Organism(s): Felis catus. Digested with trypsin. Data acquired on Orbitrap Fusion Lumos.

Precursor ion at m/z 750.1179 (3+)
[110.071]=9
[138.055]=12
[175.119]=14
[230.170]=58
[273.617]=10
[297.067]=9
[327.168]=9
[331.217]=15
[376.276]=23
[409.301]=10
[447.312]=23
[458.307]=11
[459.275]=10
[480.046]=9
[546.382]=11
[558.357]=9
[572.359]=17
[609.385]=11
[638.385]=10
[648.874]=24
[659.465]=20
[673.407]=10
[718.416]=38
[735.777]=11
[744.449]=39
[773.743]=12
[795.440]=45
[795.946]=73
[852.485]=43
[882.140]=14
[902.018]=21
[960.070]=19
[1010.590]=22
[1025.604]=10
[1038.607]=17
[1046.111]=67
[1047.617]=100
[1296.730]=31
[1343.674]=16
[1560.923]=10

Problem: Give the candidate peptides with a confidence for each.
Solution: (tmt)-TAGVK(tmt)VETTEDLVAK(tmt) [0.99]

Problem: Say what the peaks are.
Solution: 230.170 (whole tag) | 331.217 (b1) | 376.276 (y1) | 447.312 (y2) | 458.307 (b5++) | 459.275 (b3) | 546.382 (y3) | 572.359 (b7++) | 659.465 (y4) | 673.407 (b9++) | 795.440 (b11++) | 795.946 (b11++ M+1)

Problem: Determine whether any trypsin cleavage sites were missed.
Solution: Yes, 1: after K5.